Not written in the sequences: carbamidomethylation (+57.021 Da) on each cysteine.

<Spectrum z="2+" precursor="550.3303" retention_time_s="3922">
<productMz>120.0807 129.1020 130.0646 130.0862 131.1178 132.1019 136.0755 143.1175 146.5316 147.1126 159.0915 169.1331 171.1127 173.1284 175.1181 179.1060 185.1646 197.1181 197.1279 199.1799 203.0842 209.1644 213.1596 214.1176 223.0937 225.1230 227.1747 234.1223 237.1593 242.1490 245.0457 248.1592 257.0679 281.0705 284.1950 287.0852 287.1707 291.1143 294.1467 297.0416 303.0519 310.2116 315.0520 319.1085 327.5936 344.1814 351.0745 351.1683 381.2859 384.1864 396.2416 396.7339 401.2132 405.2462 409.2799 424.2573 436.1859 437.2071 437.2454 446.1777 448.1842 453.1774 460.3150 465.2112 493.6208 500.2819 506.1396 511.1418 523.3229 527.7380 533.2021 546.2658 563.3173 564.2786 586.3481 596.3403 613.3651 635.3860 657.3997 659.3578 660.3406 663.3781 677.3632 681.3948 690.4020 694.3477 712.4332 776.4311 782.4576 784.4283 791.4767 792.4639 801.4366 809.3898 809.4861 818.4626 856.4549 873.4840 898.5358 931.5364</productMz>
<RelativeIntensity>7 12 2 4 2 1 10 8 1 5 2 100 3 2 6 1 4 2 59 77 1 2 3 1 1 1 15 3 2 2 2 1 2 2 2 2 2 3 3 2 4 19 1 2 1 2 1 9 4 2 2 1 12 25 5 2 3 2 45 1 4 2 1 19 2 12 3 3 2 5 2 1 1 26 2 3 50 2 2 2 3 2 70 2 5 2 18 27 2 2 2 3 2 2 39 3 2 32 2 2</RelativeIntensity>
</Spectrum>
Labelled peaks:
y1 +K	147.1126
y2 +M(ox)	294.1467
y3 +G	351.1683
y4 +N	465.2112
y5 +V	564.2786
y6 +L	677.3632
y7 +V	776.4311
y8 +P	873.4840
y8 2+	437.2454
b2 +LI	227.1747
y1-H2O	129.1020
y1-NH3	130.0862
y3-CH4SO	287.1707
y4-CH4SO	401.2132
y4-NH3	448.1842
y5-CH4SO	500.2819
y6-CH4SO	613.3651
y6-NH3	660.3406
y7-CH4SO	712.4332
y8-CH4SO	809.4861
y8-NH3	856.4549
y8-CH4SO 2+	405.2462
b2-H2O	209.1644
a2	199.1799
internal-IPV	310.2116
internal-NGM(ox)	319.1085
internal-PVLV	409.2799
internal-PVLVN	523.3229
Sequence: LIPVLVNGM(ox)K
Estimated confidence: very strong
Other possibilities: none close
Modifications: oxidation on M9
Chemical formula: C50H90N12O13S
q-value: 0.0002
Observed mass: 1098.646 Da
Residues the ladder does not order: none

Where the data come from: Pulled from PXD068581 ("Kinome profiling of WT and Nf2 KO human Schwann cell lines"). Species: Homo sapiens. The sample: strain: hTERT ipn02.3 2lambda Schwann cell line; material: cultured Schwann cells; genotype: NF2 knockout; clone: NF2 knockout clone 3; medium: DMEM with 10% fetal bovine serum; extract: multiplexed kinase inhibitor bead (MIB) enrichment. Enzymatic digestion was performed using trypsin. For these measurements the instrument was Q Exactive HF and fragmentation was done by HCD.